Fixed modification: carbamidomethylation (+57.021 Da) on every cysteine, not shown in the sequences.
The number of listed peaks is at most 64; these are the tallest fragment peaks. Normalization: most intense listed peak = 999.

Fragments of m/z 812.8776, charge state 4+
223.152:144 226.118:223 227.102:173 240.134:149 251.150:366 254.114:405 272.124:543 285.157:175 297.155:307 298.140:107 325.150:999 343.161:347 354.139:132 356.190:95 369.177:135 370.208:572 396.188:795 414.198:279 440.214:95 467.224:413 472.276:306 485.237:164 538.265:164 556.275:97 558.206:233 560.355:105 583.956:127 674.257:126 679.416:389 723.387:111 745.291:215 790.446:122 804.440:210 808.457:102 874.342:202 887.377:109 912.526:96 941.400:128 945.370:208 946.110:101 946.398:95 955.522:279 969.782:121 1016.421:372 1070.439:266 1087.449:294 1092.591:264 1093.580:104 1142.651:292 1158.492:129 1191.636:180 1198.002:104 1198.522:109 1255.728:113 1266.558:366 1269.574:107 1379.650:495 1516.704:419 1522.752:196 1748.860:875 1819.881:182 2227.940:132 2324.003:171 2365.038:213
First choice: EAAAAAAAEKGEDDEAPESEDVHFEPVIHLT
Confidence: near certain
Modifications: none; Calculated monoisotopic mass: 3247.4793 Da; Precursor mass error: +0.6 ppm; Protein match: RanBD1 domain-containing protein (SMACR_01879, A0A8S8ZYP0); Taxon: Sordaria macrospora; Observed mass: 3247.481 Da; Peptide ends: one end was not made by the enzyme
Fragment annotation: 227.102 = int. PE; 251.150 = int. IH; 254.114 = b3-H2O; 272.124 = b3; 285.157 = int. AAAA; 298.140 = int. EAP; 325.150 = b4-H2O; 343.161 = b4; 370.208 = y3; 396.188 = b5-H2O; 414.198 = b5; 467.224 = b6-H2O; 485.237 = b6; 538.265 = b7-H2O; 556.275 = b7; 558.206 = int. PESED; 560.355 = int. PVIHL; 679.416 = y6; 790.446 = y7-H2O; 808.457 = y7; 955.522 = y8; 1070.439 = b22-NH3²⁺; 1092.591 = y9; 1191.636 = y10; 1522.752 = y13; 1748.860 = y15; 1819.881 = y16; 2365.038 = y21

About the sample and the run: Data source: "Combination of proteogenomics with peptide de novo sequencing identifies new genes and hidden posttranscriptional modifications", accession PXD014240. Organism(s): Sordaria macrospora. The sample: strain: R19027 (wild type); genotype: wild type; genome: PRJNA391581; material: mycelium; time: 7 days; medium: BMM liquid medium; method: trypsin digestion, pH 8. Proteins were digested with trypsin.